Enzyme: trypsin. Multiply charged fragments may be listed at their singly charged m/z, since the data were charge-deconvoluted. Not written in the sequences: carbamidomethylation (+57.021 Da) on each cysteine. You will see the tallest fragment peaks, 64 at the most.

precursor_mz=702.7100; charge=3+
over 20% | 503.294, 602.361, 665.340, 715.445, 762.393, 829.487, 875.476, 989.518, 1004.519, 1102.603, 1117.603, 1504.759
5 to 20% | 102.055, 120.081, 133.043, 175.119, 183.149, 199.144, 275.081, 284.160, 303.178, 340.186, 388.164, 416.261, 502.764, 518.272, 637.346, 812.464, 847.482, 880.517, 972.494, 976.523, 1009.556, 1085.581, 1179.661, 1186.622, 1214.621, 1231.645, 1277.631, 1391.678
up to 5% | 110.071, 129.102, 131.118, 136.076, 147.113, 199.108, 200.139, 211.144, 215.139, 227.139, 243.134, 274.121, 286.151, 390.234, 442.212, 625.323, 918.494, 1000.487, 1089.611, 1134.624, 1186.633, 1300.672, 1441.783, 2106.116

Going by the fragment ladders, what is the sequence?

For precursor m/z 702.7100 and charge 3+: neutral mass 2105.108 Da.

y series from the C-terminal end, starting value H2O + H+ (19.018):
y1 175.119: +156.101 = R
y2 303.178: +128.059 = Q
y3 416.261: +113.083 = L/I
y4 503.294: +87.033 = S
y5 602.361: +99.067 = V
y6 715.445: +113.084 = L/I
y7 829.487: +114.042 = N
y8 989.518: +160.031 = C(+57.02)
y9 1102.603: +113.085 = L/I
y10 1231.645: +129.042 = E
y12 1441.783: +210.138 = perhaps L/I + P (order unknown)
The last y ion falls 664.33 short of MH+, which corresponds to an unresolved gap

b ladder, starting at 1.007 for a proton, read from the N-terminus:
b? 518.272: +517.265 = an unresolved gap
b? 665.340: +147.068 = F
b? 762.393: +97.053 = P
b? 875.476: +113.083 = L/I
b? 1004.519: +129.043 = E
b? 1117.603: +113.084 = L/I
b? 1277.631: +160.028 = C(+57.02)
b? 1391.678: +114.047 = N
b? 1504.759: +113.081 = L/I

What the steps support is <517.265>FPLELCNLVSLQR; they leave the rest open. L is written for L/I.

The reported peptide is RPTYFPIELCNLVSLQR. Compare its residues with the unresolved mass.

517.265: RPTY, 517.265 by calculation
Total: 2105.109 Da calculated, 2105.108 Da from the precursor.

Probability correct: 99%
Fragment assignments: 102.055 = imm. E, 120.081 = imm. F, 133.043 = imm. C(cam), 136.076 = imm. Y, 175.119 = y1, 183.149 = internal-PI-CO, 199.108 = internal-PT, 211.144 = internal-PI, 215.139 = internal-IE-CO, 243.134 = internal-IE, 274.121 = internal-LC, 275.081 = internal-CN, 286.151 = y2-NH3, 303.178 = y2, 340.186 = internal-PIE, 388.164 = internal-LCN, 416.261 = y3, 502.764 = b8^2+, 503.294 = y4, 518.272 = b4, 602.361 = y5, 637.346 = a5, 665.340 = b5, 715.445 = y6, 762.393 = b6, 812.464 = y7-NH3, 829.487 = y7, 847.482 = a7, 875.476 = b7, 972.494 = y8-NH3, 976.523 = a8, 989.518 = y8, 1004.519 = b8, 1085.581 = y9-NH3, 1089.611 = a9, 1102.603 = y9, 1117.603 = b9, 1214.621 = y10-NH3, 1231.645 = y10, 1277.631 = b10, 1391.678 = b11, 1441.783 = y12, 1504.759 = b12, 2106.116 = precursor